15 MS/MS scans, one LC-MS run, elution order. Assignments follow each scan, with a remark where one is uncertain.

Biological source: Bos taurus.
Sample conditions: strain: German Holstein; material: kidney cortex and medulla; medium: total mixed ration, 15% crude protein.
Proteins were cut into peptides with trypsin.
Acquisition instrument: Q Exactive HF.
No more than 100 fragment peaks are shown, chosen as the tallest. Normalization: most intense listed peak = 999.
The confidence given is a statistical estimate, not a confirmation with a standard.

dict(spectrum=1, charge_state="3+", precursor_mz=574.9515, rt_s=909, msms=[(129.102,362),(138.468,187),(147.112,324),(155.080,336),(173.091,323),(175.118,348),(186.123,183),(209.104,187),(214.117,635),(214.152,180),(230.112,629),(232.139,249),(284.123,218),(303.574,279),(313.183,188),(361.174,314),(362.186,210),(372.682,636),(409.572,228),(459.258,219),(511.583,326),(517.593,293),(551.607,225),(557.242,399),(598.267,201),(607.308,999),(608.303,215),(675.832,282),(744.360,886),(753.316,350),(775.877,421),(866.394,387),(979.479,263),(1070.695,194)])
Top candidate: ATQ(deam)AHENIIHSSGATGK (confidence 80%); alternatively ATQAHEN(deam)IIHSSGATGK (confidence 10%)
These differ only in where the modification sits.
Peak assignments, assuming the first: 129.10 y1-18 | 147.11 y1 | 155.08 b2-18 | 173.09 b2 | 186.12 y2-18 | 209.10 int(AH) | 230.11 int(GAT) | 284.12 b3-18 | 372.68 y8^2 | 607.31 y7 | 675.83 y13^2 | 744.36 y8 | 753.32 b7 | 775.88 y15^2 | 866.39 b8 | 979.48 b9

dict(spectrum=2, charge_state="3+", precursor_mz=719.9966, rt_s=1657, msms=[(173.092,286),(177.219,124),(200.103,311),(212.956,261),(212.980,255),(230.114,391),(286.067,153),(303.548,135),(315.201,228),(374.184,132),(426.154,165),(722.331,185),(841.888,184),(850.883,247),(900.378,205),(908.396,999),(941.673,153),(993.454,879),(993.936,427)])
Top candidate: TAGIDEQENW(diox)HEGKENIR (confidence 35%); alternatively other (confidence 65%)
Peak assignments: 173.09 b2 | 230.11 b3 | 722.33 y11^2 | 841.89 y13-18^2 | 850.88 y13^2 | 908.40 y14^2 | 993.45 y16^2

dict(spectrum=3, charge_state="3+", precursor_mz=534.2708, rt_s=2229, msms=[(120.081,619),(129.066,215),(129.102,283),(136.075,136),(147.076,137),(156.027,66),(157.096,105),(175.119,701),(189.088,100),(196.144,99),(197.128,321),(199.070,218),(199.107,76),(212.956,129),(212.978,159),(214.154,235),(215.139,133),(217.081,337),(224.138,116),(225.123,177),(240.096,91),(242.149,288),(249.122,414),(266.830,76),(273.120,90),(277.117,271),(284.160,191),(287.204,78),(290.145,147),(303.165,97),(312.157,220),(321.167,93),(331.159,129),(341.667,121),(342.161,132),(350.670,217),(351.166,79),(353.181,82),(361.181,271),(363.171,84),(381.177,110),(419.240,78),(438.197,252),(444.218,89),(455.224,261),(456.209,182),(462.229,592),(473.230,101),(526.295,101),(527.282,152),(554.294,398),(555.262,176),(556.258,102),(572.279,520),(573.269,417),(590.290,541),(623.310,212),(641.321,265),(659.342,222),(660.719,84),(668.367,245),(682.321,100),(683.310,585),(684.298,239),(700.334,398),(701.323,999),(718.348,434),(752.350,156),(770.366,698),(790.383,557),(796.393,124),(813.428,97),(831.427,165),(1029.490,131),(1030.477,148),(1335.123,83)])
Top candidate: unassigned

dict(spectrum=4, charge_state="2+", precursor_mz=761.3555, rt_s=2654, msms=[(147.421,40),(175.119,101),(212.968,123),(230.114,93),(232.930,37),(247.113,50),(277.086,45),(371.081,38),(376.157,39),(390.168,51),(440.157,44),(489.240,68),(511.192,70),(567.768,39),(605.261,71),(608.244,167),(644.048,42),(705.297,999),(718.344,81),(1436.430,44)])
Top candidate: TQVM(ox)ELVPPANC(triox)R (confidence 85%); alternatively other (confidence 15%)
Peak assignments: 175.12 y1 | 230.11 b2 | 247.11 int(VM(ox)) | 277.09 int(M(ox)E) | 376.16 int(VM(ox)E) | 390.17 int(M(ox)EL) | 440.16 y3 | 489.24 int(VM(ox)EL) | 511.19 y4 | 605.26 b5 | 608.24 y5 | 705.30 y6 | 718.34 b6

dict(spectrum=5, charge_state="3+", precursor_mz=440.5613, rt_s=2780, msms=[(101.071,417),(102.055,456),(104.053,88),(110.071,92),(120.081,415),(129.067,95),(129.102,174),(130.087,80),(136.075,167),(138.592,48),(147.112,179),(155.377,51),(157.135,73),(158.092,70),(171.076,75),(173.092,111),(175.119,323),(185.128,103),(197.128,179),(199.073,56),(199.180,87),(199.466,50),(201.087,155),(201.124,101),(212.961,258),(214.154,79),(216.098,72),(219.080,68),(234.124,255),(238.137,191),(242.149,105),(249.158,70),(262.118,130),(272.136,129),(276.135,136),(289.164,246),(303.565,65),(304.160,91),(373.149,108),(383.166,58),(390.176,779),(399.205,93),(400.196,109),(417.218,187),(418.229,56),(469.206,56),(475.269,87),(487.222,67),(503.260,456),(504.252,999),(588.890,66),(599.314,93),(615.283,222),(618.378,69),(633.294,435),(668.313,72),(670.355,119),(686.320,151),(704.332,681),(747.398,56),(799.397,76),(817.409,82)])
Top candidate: NFQILAESQNR (confidence 99%)
Peak assignments: 101.07 Q immonium | 102.06 E immonium | 120.08 F immonium | 157.14 int(LA-28) | 158.09 y1-17 | 173.09 int(AE-28) | 175.12 y1 | 185.13 int(LA) | 201.09 int(AE) | 214.15 int(QI-28) | 216.10 int(SQ) | 234.12 a2 | 242.15 int(QI) | 262.12 b2 | 272.14 y2-17 | 276.14 int(FQ) | 289.16 y2 | 373.15 b3-17 | 390.18 b3 | 400.20 y3-17 | 417.22 y3 | 475.27 a4 | 487.22 y4-17 | 503.26 b4 | 504.25 y4 | 599.31 b5-17 | 615.28 y5-18 | 633.29 y5 | 670.36 b6-17 | 686.32 y6-18 | 704.33 y6 | 799.40 b7-17 | 817.41 y7

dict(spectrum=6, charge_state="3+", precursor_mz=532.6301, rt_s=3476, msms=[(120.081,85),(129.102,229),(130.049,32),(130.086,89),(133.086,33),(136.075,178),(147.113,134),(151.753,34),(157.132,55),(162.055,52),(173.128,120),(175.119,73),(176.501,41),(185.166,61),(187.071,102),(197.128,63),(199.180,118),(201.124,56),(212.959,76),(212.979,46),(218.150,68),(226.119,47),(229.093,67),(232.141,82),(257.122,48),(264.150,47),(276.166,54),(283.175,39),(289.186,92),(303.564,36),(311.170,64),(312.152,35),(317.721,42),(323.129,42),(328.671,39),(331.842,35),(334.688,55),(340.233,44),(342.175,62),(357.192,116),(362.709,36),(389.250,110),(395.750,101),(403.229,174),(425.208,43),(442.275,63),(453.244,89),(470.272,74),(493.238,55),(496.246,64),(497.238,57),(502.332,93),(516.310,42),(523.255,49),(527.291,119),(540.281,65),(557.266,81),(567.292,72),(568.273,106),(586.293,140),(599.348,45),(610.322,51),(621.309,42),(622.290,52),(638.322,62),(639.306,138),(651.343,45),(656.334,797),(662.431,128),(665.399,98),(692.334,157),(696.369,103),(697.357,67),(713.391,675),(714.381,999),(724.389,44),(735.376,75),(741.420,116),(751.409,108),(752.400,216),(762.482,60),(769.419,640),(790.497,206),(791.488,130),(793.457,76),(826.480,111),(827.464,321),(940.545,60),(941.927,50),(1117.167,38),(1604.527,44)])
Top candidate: KNNLGELIN(-nh3)TLNAAK (confidence 75%); alternatively other (confidence 25%)
Peak assignments: 129.10 y1-18 | 130.09 y1-17 | 147.11 y1 | 187.07 int(GE) | 201.12 y2-17 | 218.15 y2 | 226.12 b2-17 | 229.09 int(NN) | 257.12 int(NAA) | 264.15 b5^2 | 289.19 y3 | 328.67 b6^2 | 342.18 int(NNL) | 403.23 y4 | 442.28 a4 | 453.24 b4-17 | 470.27 b4 | 516.31 y5 | 527.29 b5 | 599.35 y6-18 | 638.32 b6-18 | 639.31 b6-17 | 656.33 b6 | 696.37 y7-18 | 697.36 y7-17 | 714.38 y7 | 741.42 a7 | 751.41 b7-18 | 752.40 b7-17 | 769.42 b7 | 827.46 y8 | 940.55 y9

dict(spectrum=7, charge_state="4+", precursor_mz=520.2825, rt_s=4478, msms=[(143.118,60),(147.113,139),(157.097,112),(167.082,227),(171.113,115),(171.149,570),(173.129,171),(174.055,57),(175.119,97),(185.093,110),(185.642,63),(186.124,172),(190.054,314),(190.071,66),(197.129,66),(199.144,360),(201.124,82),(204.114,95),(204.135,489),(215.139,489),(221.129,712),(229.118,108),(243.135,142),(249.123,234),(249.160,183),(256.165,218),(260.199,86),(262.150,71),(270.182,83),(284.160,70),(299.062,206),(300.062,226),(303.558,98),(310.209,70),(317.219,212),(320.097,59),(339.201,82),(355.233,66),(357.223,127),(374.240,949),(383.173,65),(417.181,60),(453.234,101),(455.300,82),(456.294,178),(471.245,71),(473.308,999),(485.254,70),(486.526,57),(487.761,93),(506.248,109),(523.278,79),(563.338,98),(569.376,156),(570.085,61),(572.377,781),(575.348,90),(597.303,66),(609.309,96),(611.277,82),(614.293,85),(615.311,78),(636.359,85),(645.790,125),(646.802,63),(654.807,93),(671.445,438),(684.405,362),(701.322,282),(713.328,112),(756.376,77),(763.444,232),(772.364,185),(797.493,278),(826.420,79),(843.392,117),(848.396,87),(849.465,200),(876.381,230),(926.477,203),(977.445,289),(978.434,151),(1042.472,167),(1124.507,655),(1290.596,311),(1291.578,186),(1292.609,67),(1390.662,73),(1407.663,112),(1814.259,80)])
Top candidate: none found

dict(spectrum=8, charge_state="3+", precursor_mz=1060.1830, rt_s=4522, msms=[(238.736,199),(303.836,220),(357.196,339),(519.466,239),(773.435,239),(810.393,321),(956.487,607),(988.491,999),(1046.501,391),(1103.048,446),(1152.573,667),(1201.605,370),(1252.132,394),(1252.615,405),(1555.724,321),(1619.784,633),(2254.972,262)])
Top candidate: ADSNTWTVVLDPMKPGGPYEVM(ox)AQQTLGR selected as M+1 (confidence 50%); alternatively ADSNTWTVVLDPMKP(ox)GGPYEVMAQQTLGR selected as M+1 (confidence 5%); alternatively other (confidence 45%)
These differ only in where the modification sits.
Peak assignments, assuming the first: 357.20 int(PMK) | 773.44 y7 | 810.39 y15^2 | 956.49 y18-64^2 | 988.49 y18^2 | 1201.61 y22^2 | 1252.13 y23^2 | 1619.78 y15

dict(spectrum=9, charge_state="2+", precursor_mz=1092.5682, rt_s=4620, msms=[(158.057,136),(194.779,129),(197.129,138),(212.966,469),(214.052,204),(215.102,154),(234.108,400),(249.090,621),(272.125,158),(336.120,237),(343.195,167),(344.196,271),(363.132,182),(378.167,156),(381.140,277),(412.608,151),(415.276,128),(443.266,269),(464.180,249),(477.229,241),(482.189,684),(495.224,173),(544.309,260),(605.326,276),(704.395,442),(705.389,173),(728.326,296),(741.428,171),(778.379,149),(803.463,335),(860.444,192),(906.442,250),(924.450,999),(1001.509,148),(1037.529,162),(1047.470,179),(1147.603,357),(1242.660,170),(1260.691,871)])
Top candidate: VKDVYVVTDQIPVFVTM(ox)SQ (confidence 99%)
Peak assignments: 197.13 int(PV) | 215.10 int(DV) | 234.11 y2 | 249.09 int(TM(ox)) | 336.12 int(TM(ox)S) | 343.20 b3 | 344.20 int(PVF) | 363.13 y3-18 | 378.17 int(DVY) | 381.14 y3 | 443.27 int(PVFV) | 464.18 y4-18 | 477.23 int(DVYV) | 482.19 y4 | 495.22 int(FVTM(ox)) | 544.31 int(PVFVT) | 605.33 b5 | 704.40 b6 | 728.33 y6 | 803.46 b7 | 860.44 y8-64 | 906.44 y8-18 | 924.45 y8 | 1037.53 y9 | 1147.60 b10 | 1242.66 b11-18 | 1260.69 b11

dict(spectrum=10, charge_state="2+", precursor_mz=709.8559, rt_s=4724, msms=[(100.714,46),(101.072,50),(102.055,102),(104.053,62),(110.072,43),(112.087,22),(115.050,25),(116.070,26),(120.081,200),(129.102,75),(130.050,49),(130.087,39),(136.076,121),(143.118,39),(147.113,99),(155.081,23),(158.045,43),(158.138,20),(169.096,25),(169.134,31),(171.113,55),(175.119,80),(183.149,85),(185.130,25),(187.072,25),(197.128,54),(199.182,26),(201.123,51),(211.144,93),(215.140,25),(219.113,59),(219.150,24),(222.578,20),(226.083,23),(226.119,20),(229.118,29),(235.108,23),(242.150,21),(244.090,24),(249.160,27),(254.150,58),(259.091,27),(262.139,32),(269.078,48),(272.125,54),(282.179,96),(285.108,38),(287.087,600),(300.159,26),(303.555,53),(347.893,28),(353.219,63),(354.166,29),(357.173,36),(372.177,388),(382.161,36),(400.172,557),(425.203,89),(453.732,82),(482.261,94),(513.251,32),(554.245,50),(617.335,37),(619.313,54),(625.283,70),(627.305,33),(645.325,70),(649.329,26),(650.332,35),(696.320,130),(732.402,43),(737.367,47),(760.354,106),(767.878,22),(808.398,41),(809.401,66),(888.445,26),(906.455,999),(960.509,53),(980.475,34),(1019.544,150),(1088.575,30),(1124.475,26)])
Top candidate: (fo)-EEIIPLAAEYDK (confidence 90%)
Peak assignments: 102.06 E immonium | 129.10 y1-18 | 130.05 a1 | 130.09 y1-17 | 136.08 Y immonium | 147.11 y1 | 158.05 b1 | 183.15 int(IP-28) | 185.13 int(LA) | 211.14 int(IP) | 259.09 a2 | 262.14 y2 | 269.08 b2-18 | 272.13 int(AAE) | 282.18 int(PLA) | 287.09 b2 | 353.22 int(PLAA) | 372.18 a3 | 382.16 b3-18 | 400.17 b3 | 425.20 y3 | 453.73 y8^2 | 482.26 int(PLAAE) | 513.25 b4 | 554.25 y4 | 625.28 y5 | 645.33 int(PLAAEY) | 696.32 y6 | 809.40 y7 | 888.45 y8-18 | 906.46 y8 | 1019.54 y9

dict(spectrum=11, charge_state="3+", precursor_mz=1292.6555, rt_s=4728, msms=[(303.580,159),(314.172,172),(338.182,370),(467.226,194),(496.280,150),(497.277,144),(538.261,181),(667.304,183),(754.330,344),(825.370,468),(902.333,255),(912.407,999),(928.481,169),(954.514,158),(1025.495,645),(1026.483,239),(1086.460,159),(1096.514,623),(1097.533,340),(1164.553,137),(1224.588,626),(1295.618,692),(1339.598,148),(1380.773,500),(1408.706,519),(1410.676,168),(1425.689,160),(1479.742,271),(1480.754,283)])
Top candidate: ALELSLAETKPQVPSSQEEEDLALAQALSASEAEYR selected as M+2 (confidence 90%)
Peak assignments: 314.17 b3 | 338.18 y2 | 467.23 y3 | 496.28 b5-18 | 538.26 y4 | 667.30 y5 | 754.33 y6 | 825.37 y7 | 912.41 y8 | 1025.50 y9 | 1096.51 y10 | 1224.59 y11 | 1295.62 y12 | 1380.77 b13 | 1408.71 y13 | 1479.74 y14 | 1480.75 y14 iso1

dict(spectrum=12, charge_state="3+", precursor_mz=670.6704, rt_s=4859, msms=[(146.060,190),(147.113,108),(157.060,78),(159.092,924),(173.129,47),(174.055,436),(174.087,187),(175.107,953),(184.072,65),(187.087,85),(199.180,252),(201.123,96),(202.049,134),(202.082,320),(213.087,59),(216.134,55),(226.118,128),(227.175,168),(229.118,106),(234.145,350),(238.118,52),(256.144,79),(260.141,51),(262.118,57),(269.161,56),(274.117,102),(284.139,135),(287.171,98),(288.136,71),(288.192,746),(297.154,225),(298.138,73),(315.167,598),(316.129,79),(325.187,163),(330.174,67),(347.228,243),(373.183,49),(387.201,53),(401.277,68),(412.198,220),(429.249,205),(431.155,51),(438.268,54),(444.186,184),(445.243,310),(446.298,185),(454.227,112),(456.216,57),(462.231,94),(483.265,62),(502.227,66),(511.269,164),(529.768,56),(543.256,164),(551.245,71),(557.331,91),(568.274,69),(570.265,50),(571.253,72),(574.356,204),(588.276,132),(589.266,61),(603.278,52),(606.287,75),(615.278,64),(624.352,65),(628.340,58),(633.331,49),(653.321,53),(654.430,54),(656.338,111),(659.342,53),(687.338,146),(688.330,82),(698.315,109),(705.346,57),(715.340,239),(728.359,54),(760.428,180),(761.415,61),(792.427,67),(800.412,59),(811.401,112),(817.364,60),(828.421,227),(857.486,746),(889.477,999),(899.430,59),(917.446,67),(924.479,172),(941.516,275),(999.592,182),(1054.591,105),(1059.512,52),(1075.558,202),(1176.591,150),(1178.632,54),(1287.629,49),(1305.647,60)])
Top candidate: NSLFGSVETWPW(diox)QVLSK (confidence 50%); alternatively NSLFGSVETW(diox)PWQVLSK (confidence 40%)
These differ only in where the modification sits.
Peak assignments, assuming the first: 147.11 y1 | 159.09 W immonium | 173.13 int(SL-28) | 174.09 a2 | 184.07 b2-18 | 201.12 int(SL) | 202.08 b2 | 216.13 y2-18 | 229.12 int(VE) | 234.15 y2 | 256.14 int(WP-28) | 260.14 int(TW-28) | 284.14 int(WP) | 287.17 a3 | 288.14 int(TW) | 297.15 b3-18 | 298.14 b3-17 | 315.17 b3 | 316.13 int(PW(diox)) | 347.23 y3 | 444.19 int(PW(diox)Q) | 445.24 y7^2 | 446.30 y4 | 462.23 b4 | 502.23 b5-17 | 529.77 y8-17^2 | 543.26 int(PW(diox)QV) | 557.33 y5-17 | 574.36 y5 | 588.28 b6-18 | 589.27 b6-17 | 606.29 b6 | 653.32 y10^2 | 656.34 int(PW(diox)QVL) | 687.34 b7-18 | 688.33 b7-17 | 792.43 y6 | 817.36 b8-17 | 889.48 y7 | 917.45 b9-18 | 1075.56 y8 | 1176.59 y9 | 1287.63 y10-18 | 1305.65 y10

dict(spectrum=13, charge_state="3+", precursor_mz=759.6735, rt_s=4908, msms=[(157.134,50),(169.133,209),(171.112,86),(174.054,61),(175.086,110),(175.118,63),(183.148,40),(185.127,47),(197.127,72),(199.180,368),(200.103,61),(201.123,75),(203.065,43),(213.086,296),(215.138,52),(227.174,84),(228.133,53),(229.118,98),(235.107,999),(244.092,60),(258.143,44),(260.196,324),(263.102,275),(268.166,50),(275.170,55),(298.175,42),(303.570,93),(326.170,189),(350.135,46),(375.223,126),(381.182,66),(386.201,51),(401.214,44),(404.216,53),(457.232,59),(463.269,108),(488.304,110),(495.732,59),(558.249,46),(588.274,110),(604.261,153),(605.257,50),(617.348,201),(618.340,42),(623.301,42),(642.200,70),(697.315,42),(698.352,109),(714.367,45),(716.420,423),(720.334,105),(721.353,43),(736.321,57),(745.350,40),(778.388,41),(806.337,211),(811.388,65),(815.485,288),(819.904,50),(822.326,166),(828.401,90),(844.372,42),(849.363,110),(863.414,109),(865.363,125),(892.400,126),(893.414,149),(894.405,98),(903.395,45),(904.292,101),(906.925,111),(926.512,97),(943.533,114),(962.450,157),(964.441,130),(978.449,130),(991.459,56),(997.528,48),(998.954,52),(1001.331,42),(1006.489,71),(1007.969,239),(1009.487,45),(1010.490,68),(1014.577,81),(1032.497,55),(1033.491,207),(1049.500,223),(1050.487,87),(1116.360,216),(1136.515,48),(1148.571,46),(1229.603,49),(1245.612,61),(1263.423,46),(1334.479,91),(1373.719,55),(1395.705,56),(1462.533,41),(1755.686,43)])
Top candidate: DFSDSSQDPDFAQVVELDLK with a sodium ion in place of a proton (+21.982 Da) (unlocalised) (confidence 90%)
Peak assignments: 200.10 int(AQ) | 201.12 int(VE-28) | 203.07 int(SD) | 213.09 int(PD) | 228.13 int(QV) | 229.12 int(VE) | 235.11 a2 | 260.20 y2 | 263.10 b2 | 350.14 b3 | 375.22 y3 | 463.27 y8-18^2 | 488.30 y4 | 617.35 y5 | 716.42 y6 | 811.39 y14-17^2 | 815.49 y7 | 819.90 y14^2 | 863.41 y15^2 | 904.29 b8 | 906.93 y16^2 | 926.51 y8-17 | 943.53 y8 | 964.44 y17^2 | 998.95 y18-18^2 | 1001.33 b9 | 1007.97 y18^2 | 1014.58 y9 | 1116.36 b10 | 1263.42 b11 | 1334.48 b12 | 1373.72 y12 | 1462.53 b13

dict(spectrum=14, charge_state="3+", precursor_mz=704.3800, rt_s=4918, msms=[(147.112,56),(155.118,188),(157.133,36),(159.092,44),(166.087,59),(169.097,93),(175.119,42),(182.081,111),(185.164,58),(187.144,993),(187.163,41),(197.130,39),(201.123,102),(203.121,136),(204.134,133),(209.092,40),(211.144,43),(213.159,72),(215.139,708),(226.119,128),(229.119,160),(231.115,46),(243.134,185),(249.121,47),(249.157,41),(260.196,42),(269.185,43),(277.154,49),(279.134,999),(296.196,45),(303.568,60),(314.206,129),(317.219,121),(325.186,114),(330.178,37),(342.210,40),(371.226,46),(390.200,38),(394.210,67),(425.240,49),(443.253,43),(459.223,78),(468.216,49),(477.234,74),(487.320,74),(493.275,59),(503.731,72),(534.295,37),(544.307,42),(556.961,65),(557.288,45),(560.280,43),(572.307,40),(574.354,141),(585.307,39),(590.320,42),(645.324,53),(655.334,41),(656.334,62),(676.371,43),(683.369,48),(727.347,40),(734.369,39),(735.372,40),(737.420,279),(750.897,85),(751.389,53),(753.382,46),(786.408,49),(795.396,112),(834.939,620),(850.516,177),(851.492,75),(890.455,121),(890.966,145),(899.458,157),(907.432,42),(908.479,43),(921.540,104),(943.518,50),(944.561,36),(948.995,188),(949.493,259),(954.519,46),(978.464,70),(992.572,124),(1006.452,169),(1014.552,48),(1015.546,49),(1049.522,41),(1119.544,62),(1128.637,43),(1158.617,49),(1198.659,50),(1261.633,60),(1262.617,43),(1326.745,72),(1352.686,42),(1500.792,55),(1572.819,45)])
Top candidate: unknown

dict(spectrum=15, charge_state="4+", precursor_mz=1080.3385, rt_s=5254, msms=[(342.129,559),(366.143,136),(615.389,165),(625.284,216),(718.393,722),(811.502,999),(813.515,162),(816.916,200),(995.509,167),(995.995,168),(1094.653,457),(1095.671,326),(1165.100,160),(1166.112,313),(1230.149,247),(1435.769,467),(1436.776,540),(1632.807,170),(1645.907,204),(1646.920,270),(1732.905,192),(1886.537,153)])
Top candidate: VNLSQDLEHQLQNIVQELNLEIVPIPEDPSVPVALNLGK selected as M+3 (confidence 60%); alternatively other (confidence 40%)
Peak assignments: 342.13 int(PED) | 615.39 y6 | 625.28 int(PEDPSV) | 718.39 y14^2 | 811.50 y8 | 816.92 b14^2 | 1094.65 y11 | 1165.10 b20^2 | 1435.77 y14 | 1436.78 y14 iso1 | 1632.81 b14 | 1645.91 y16 | 1646.92 y16 iso1